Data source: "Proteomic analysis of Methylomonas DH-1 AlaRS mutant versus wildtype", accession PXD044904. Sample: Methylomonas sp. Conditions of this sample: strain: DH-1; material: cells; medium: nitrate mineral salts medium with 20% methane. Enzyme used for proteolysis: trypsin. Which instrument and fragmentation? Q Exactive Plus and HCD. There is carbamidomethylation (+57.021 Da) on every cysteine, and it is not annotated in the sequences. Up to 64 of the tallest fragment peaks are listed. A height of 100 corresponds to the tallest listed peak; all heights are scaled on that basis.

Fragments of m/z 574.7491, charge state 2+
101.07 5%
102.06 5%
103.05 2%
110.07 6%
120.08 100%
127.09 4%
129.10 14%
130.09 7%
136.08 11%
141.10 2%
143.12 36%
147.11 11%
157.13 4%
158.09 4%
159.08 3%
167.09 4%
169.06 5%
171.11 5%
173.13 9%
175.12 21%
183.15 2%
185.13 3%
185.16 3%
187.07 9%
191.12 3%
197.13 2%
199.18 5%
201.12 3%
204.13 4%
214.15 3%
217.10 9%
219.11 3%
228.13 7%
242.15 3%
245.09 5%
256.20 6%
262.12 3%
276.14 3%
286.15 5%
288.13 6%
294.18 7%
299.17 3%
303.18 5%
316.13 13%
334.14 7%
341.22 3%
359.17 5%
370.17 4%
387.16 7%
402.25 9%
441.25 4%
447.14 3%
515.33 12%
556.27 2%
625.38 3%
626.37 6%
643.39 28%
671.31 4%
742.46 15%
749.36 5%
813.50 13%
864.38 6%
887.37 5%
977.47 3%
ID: FNSEDDFFK (99%)
Calculated monoisotopic mass: 1147.4822 Da; Mass error: +1.3 ppm; Matched intensity: 33%; Bonds covered: 6 of 8; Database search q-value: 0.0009; Residues whose order the peaks leave open: F1-N2, S3-E4
Fragment matches: 102.06 immonium E; 120.08 immonium F; 129.10 y1-H2O+; 130.09 y1-NH3+; 147.11 y1+; 245.09 b2-NH3+; 262.12 b2+; 294.18 y2+; 441.25 y3+; 447.14 int SEDD; 556.27 y4+; 671.31 y5+; 887.37 y7+